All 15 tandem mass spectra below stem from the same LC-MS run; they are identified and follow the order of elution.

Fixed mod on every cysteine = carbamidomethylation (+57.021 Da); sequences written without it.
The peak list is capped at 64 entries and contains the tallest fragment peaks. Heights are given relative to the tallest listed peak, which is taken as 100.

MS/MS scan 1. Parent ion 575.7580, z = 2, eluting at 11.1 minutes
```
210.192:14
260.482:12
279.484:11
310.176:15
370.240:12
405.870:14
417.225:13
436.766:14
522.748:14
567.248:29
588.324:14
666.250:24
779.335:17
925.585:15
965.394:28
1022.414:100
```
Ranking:
* KGGELCNCGR (confidence 0.90)
Annotation: 567.248 is precursor-NH3 2+ | 666.250 is y5 | 779.335 is y6 | 965.394 is y8 | 1022.414 is y9

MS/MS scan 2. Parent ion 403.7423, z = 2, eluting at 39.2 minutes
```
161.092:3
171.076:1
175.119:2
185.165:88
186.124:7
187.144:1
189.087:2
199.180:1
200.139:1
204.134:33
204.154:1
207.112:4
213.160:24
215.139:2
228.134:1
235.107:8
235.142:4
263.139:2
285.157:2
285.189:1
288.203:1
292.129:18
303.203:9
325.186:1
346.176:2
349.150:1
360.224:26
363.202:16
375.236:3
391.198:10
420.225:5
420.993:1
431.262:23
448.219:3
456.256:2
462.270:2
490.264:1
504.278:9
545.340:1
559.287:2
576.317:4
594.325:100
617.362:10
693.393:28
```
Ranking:
* IVYAGVGK (confidence 0.99)
Annotation: 185.165 is a2 | 186.124 is y2-H2O | 204.134 is y2 | 207.112 is int(YA-CO) | 213.160 is b2 | 228.134 is int(AGV) | 235.107 is int(YA) | 235.142 is int(VY-CO) | 263.139 is int(VY) | 285.157 is int(AGVG) | 292.129 is int(YAG) | 303.203 is y3 | 360.224 is y4 | 391.198 is int(VYAG) | 431.262 is y5 | 504.278 is b5 | 594.325 is y6 | 693.393 is y7

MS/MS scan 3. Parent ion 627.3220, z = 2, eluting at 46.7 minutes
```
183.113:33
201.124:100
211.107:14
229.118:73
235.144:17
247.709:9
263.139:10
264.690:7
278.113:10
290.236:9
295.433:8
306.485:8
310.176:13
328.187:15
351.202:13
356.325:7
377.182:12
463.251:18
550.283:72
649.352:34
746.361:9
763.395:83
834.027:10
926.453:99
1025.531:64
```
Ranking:
* EVVYNVSGGTTK (confidence 0.99)
Annotation: 201.124 is a2 | 211.107 is b2-H2O | 229.118 is b2 | 235.144 is int(VY-CO) | 263.139 is int(VY) | 278.113 is int(YN) | 310.176 is b3-H2O | 328.187 is b3 | 377.182 is int(VYN) | 463.251 is y5 | 550.283 is y6 | 649.352 is y7 | 746.361 is y8-NH3 | 763.395 is y8 | 926.453 is y9 | 1025.531 is y10

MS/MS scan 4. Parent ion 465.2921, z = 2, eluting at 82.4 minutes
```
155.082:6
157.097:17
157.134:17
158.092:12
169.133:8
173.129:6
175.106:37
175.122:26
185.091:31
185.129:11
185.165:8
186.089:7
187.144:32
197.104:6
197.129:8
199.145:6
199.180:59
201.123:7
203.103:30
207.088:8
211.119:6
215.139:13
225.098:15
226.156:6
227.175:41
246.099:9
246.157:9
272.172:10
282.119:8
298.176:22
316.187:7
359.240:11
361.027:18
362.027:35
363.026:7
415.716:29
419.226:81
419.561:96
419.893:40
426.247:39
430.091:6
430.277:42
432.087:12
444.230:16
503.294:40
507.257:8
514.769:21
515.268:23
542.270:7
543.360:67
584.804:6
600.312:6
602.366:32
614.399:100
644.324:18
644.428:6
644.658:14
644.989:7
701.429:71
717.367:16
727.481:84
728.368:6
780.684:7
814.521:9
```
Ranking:
* TTLALALAR (confidence 0.99)
Annotation: 158.092 is y1-NH3 | 175.106 is a2 | 175.122 is y1 | 185.091 is b2-H2O | 203.103 is b2 | 246.157 is y2 | 298.176 is b3-H2O | 316.187 is b3 | 359.240 is y3 | 430.277 is y4 | 543.360 is y5 | 614.399 is y6 | 727.481 is y7

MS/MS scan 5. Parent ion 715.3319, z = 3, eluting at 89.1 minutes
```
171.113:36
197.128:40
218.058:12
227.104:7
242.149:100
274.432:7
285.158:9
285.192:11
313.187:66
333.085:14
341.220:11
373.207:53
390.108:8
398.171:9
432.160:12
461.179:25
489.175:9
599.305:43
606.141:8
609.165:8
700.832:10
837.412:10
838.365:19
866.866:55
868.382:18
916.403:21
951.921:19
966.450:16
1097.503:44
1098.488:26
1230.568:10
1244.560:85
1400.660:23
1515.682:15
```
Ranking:
* AAVAVGCDGVFMETHPEPEK (confidence 0.98)
Annotation: 171.113 is int(AV) | 218.058 is int(GC) | 227.104 is int(PE) | 242.149 is b3 | 285.192 is a4 | 313.187 is b4 | 333.085 is int(GCD) | 341.220 is int(AVAV) | 373.207 is y3 | 390.108 is int(GCDG) | 599.305 is y5 | 700.832 is y12 2+ | 837.412 is y7 | 838.365 is y14 2+ | 866.866 is y15 2+ | 916.403 is y16 2+ | 951.921 is y17 2+ | 966.450 is y8 | 1097.503 is y9 | 1244.560 is y10 | 1400.660 is y12 | 1515.682 is y13

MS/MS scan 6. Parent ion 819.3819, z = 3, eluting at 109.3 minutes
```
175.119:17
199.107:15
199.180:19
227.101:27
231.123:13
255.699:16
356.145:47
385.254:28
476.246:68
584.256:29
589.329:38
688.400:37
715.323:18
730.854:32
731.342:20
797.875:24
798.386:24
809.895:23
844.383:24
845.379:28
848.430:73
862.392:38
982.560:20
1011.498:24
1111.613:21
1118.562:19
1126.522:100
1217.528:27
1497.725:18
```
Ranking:
* QKEEFEAPEEIDYCVINTNK (confidence 0.90)
Annotation: 199.107 is int(PE-CO) | 227.101 is int(PE) | 356.145 is int(PEE) | 476.246 is y4 | 584.256 is int(PEEID) | 589.329 is y5 | 688.400 is y6 | 797.875 is y13 2+ | 844.383 is b7-H2O | 845.379 is b7-NH3 | 848.430 is y7 | 862.392 is b7 | 1011.498 is y8 | 1126.522 is y9 | 1217.528 is b10

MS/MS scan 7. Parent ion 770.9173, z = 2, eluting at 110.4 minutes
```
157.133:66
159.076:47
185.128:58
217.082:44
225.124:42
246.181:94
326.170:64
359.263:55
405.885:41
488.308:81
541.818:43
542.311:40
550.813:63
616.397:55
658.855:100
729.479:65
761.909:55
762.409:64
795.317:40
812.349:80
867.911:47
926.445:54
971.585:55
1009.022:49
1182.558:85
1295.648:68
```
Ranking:
* (-17.03)-QITDENQIKELVK (confidence 0.99)
Annotation: 217.082 is int(TD) | 225.124 is b2 | 246.181 is y2 | 326.170 is b3 | 359.263 is y3 | 488.308 is y4 | 541.818 is y9-H2O 2+ | 542.311 is y9-NH3 2+ | 550.813 is y9 2+ | 616.397 is y5 | 658.855 is y11 2+ | 729.479 is y6 | 761.909 is precursor-H2O 2+ | 762.409 is precursor-NH3 2+ | 795.317 is b7-NH3 | 812.349 is b7 | 971.585 is y8 | 1182.558 is b10 | 1295.648 is b11

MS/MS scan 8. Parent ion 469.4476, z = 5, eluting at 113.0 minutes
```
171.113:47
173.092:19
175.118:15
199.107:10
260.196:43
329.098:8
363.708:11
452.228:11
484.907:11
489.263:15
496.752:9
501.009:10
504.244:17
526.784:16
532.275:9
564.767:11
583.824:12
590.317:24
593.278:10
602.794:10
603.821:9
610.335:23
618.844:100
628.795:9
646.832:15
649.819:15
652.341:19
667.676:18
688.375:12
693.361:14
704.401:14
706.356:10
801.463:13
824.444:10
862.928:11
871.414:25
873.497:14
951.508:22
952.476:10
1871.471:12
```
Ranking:
* GLTAPEEHTHFLHGLLTNDIK (confidence 0.90)
Annotation: 171.113 is b2 | 260.196 is y2 | 489.263 is y4 | 590.317 is y5 | 667.676 is y17 3+ | 704.401 is y12 2+ | 873.497 is y8 | 952.476 is y16 2+

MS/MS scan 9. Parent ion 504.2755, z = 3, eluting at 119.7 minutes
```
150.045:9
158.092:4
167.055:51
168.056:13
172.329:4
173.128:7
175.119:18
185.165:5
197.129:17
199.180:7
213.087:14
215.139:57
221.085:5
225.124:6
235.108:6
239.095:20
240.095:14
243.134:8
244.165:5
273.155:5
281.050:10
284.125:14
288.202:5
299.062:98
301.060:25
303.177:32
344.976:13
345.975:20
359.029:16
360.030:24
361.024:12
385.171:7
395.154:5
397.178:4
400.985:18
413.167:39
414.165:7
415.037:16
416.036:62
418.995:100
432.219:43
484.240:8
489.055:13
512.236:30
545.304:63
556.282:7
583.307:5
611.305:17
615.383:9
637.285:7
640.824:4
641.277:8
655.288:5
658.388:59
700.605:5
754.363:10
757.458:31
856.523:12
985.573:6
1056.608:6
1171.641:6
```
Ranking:
* EIPDAEVVLIEQR (confidence 0.99)
Annotation: 158.092 is y1-NH3 | 175.119 is y1 | 215.139 is a2 | 225.124 is b2-H2O | 243.134 is b2 | 273.155 is y4 2+ | 284.125 is int(PDA) | 303.177 is y2 | 413.167 is int(PDAE) | 432.219 is y3 | 512.236 is int(PDAEV) | 545.304 is y4 | 611.305 is int(PDAEVV) | 637.285 is b6-H2O | 655.288 is b6 | 658.388 is y5 | 754.363 is b7 | 757.458 is y6 | 856.523 is y7 | 985.573 is y8 | 1056.608 is y9 | 1171.641 is y10

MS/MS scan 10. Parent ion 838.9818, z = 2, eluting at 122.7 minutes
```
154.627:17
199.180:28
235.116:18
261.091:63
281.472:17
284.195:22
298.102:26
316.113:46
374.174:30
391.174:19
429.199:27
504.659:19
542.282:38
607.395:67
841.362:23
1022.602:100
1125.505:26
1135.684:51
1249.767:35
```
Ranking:
* EADILISATGVPHLIK (confidence 0.90)
Annotation: 298.102 is b3-H2O | 316.113 is b3 | 429.199 is b4 | 542.282 is b5 | 607.395 is y5 | 1022.602 is y10 | 1135.684 is y11

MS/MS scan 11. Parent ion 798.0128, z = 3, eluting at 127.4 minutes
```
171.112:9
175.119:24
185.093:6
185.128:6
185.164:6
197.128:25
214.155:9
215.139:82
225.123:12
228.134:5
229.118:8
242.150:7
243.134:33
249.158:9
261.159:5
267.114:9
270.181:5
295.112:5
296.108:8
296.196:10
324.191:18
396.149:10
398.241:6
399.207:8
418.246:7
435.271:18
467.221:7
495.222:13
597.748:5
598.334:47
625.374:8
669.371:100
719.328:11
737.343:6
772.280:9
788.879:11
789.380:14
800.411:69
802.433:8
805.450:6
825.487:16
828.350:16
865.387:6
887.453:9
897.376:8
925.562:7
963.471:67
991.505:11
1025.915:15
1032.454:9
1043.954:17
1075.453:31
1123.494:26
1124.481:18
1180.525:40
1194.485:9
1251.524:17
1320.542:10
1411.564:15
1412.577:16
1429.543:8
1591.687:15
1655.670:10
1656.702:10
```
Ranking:
* ELVEEHPM(+15.99)CAGCYMAYFIR (confidence 0.99)
Annotation: 175.119 is y1 | 215.139 is a2 | 225.123 is b2-H2O | 229.118 is int(VE) | 243.134 is b2 | 261.159 is int(FI) | 267.114 is int(YM-CO) | 295.112 is int(YM) | 324.191 is b3-H2O | 396.149 is int(EEH) | 418.246 is y3-NH3 | 435.271 is y3 | 495.222 is int(VEEH) | 597.748 is b10-H2O 2+ | 598.334 is y4 | 669.371 is y5 | 719.328 is b6-H2O | 737.343 is b6 | 800.411 is y6 | 828.350 is y13 2+ | 963.471 is y7 | 1025.915 is y16 2+ | 1075.453 is y17 2+ | 1123.494 is y8 | 1180.525 is y9 | 1194.485 is b10-H2O | 1251.524 is b11-H2O | 1429.543 is b12 | 1591.687 is y13-CH4SO | 1655.670 is y13

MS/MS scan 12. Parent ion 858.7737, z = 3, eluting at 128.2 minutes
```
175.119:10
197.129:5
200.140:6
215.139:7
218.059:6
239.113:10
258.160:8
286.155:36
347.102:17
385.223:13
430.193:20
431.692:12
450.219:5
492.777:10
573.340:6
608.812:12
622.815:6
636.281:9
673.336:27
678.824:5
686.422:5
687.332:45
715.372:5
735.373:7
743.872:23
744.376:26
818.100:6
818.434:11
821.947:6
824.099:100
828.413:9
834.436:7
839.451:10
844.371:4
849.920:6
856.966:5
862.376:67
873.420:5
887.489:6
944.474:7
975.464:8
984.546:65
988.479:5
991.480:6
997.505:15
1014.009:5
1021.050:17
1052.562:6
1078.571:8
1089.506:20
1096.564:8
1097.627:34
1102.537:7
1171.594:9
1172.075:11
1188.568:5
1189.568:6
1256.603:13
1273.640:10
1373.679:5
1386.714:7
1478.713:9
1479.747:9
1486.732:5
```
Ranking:
* VWVYPLKEEELVNLPEGESSEK (confidence 0.90)
Annotation: 258.160 is a2 | 286.155 is b2 | 385.223 is b3 | 431.692 is y8 2+ | 450.219 is y4 | 636.281 is y6 | 844.371 is y8-H2O | 856.966 is b14 2+ | 862.376 is y8 | 975.464 is y9 | 1014.009 is y18 2+ | 1089.506 is y10 | 1188.568 is y11 | 1189.568 is y11 isotope | 1256.603 is b10-NH3 | 1273.640 is b10 | 1386.714 is b11
Probable co-eluting peptide: GCEICVYVCSDLLK/2 at m/z 858.39, with 218.059 is b2 | 347.102 is b3 | 735.373 is y6 | 834.436 is y7 | 997.505 is y8 | 1096.564 is y9

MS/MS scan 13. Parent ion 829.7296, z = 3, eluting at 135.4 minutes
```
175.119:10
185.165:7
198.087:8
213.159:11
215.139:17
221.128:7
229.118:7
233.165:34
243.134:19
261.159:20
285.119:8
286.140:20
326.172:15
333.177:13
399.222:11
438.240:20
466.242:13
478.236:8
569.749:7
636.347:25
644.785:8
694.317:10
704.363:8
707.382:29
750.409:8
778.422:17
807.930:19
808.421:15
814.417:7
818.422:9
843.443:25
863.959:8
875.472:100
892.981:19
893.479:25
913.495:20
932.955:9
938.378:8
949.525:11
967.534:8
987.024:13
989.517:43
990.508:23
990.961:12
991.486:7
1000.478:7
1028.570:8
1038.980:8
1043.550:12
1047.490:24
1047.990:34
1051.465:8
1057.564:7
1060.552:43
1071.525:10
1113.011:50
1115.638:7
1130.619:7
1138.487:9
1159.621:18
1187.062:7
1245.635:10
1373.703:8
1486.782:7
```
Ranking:
* ELTMCYASLCVVANPAAGIAGYR (confidence 0.90)
Annotation: 175.119 is y1 | 215.139 is a2 | 243.134 is b2 | 326.172 is b3-H2O | 438.240 is y9 2+ | 466.242 is y4 | 636.347 is y6 | 707.382 is y7 | 778.422 is y8 | 875.472 is y9 | 938.378 is b8-H2O | 989.517 is y10 | 1051.465 is b9-H2O | 1060.552 is y11 | 1159.621 is y12
Probable co-eluting peptide: GSASASEIVAGALQDYHIATLVGEK/3 at m/z 829.77, with 333.177 is y3 | 1130.619 is y10 | 1373.703 is y12 | 1486.782 is y13

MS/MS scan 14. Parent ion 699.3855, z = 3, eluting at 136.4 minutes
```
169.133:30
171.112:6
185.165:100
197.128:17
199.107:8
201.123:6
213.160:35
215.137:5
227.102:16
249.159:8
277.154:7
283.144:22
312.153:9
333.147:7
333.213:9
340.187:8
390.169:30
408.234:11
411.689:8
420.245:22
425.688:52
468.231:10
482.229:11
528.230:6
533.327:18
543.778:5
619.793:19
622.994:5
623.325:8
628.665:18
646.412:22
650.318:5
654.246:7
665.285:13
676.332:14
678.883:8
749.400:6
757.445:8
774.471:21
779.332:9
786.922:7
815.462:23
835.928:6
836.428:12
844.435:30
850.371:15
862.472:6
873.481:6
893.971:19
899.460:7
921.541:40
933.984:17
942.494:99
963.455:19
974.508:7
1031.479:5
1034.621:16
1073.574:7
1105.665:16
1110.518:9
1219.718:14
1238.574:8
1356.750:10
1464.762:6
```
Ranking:
* VIPVDSEHNALFQLLSSVK (confidence 0.99)
Annotation: 169.133 is int(PV-CO) | 185.165 is a2 | 197.128 is int(PV) | 201.123 is int(LS) | 213.160 is b2 | 312.153 is int(PVD) | 333.213 is y3 | 420.245 is y4 | 528.230 is int(PVDSE) | 533.327 is y5 | 628.665 is y17 3+ | 646.412 is y6 | 665.285 is int(PVDSEH) | 678.883 is y12 2+ | 757.445 is y7-NH3 | 774.471 is y7 | 786.922 is y14 2+ | 835.928 is y15-NH3 2+ | 836.428 is y15-NH3 2+ isotope | 844.435 is y15 2+ | 893.971 is y16 2+ | 921.541 is y8 | 933.984 is y17-NH3 2+ | 942.494 is y17 2+ | 1034.621 is y9 | 1105.665 is y10 | 1356.750 is y12

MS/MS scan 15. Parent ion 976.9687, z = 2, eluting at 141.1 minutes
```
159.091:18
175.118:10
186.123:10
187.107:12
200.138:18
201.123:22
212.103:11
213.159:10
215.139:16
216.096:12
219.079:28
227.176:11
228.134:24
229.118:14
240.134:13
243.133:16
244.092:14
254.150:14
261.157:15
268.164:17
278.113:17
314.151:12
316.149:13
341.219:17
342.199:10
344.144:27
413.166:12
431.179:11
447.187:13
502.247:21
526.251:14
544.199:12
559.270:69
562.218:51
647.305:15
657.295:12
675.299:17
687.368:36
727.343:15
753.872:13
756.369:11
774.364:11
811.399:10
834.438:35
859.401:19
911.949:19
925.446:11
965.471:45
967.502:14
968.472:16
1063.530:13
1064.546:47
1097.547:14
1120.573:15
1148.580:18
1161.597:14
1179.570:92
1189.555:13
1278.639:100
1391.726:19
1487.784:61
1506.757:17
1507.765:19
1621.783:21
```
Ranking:
* MSLDDIVDVMFKGPEEK (confidence 0.99)
Annotation: 186.123 is int(KG) | 201.123 is int(SL) | 213.159 is int(IV) | 219.079 is b2 | 229.118 is int(LD) | 314.151 is b3-H2O | 316.149 is int(SLD) | 344.144 is int(LDD) | 413.166 is int(GPEE) | 431.179 is int(SLDD) | 447.187 is b4 | 502.247 is y4 | 544.199 is b5-H2O | 559.270 is y5 | 562.218 is b5 | 647.305 is a6 | 657.295 is b6-H2O | 675.299 is b6 | 687.368 is y6 | 753.872 is y13 2+ | 756.369 is b7-H2O | 774.364 is b7 | 811.399 is y14 2+ | 834.438 is y7 | 965.471 is y8 | 968.472 is precursor-NH3 2+ | 1064.546 is y9 | 1179.570 is y10 | 1278.639 is y11 | 1391.726 is y12 | 1506.757 is y13 | 1507.765 is y13 isotope | 1621.783 is y14

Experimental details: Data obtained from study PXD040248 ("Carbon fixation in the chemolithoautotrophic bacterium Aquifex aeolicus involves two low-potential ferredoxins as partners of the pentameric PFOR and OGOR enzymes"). The origin of the sample is Aquifex aeolicus. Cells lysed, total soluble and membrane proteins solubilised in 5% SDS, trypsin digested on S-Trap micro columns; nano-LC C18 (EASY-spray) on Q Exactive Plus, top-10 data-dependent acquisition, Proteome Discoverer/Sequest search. Protease: trypsin. The fragmentation method was HCD.